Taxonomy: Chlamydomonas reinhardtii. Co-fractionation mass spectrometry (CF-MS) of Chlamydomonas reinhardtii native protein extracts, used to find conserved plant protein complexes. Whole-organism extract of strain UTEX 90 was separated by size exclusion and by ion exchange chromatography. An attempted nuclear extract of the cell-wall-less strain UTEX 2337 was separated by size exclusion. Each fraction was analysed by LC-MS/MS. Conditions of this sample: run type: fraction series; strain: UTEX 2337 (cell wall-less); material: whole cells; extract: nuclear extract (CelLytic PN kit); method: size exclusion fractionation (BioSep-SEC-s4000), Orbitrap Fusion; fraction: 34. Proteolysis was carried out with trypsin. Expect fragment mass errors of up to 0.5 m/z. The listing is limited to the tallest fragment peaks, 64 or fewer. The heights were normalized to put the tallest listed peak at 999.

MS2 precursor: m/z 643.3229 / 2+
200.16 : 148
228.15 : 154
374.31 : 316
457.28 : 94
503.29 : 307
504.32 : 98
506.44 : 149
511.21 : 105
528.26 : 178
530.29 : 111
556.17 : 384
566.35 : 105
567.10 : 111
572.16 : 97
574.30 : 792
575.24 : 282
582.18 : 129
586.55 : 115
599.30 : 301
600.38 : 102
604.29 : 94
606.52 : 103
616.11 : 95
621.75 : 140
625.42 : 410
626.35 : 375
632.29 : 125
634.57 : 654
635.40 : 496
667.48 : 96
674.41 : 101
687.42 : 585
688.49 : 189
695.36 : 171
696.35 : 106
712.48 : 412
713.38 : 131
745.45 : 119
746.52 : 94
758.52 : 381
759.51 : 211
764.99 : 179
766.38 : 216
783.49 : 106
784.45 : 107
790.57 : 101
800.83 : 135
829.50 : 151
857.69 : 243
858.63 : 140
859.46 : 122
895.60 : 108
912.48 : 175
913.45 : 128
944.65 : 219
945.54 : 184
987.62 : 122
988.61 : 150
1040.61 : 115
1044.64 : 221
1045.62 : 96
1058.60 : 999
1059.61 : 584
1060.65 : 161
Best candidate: NINDAAIAEGAAR
How sure: very high, 99%
Mods: none
Molecular formula: C52H88N18O20
Theoretical neutral mass: 1284.6422 Da
Error: -8.5 ppm
Explained intensity: 60%
Backbone bonds with an ion: 10 of 12
Protein match: GH16 domain-containing protein (CHLRE_02g115950v5, A0A2K3E3A1)
Stretches of unproven order: G10-A11, A12-R13
Ion assignments: a(2) (200.16) | b(2) (228.15) | y(4) (374.31) | b(4) (457.28) | y(5) (503.29) | y(5)+i (504.32) | b(5)-NH3 (511.21) | b(5) (528.26) | y(6) (574.30) | y(6)+i (575.24) | y(12)²⁺ (586.55) | b(6) (599.30) | b(6)+i (600.38) | parent-H2O²⁺ (634.57) | y(7) (687.42) | y(7)+i (688.49) | b(7)-NH3 (695.36) | b(7) (712.48) | b(7)+i (713.38) | y(8) (758.52) | y(8)+i (759.51) | b(8)-NH3 (766.38) | b(8) (783.49) | y(9) (829.50) | b(9) (912.48) | b(9)+i (913.45) | y(10) (944.65) | b(11) (1040.61) | y(11) (1058.60) | y(11)+i (1059.61)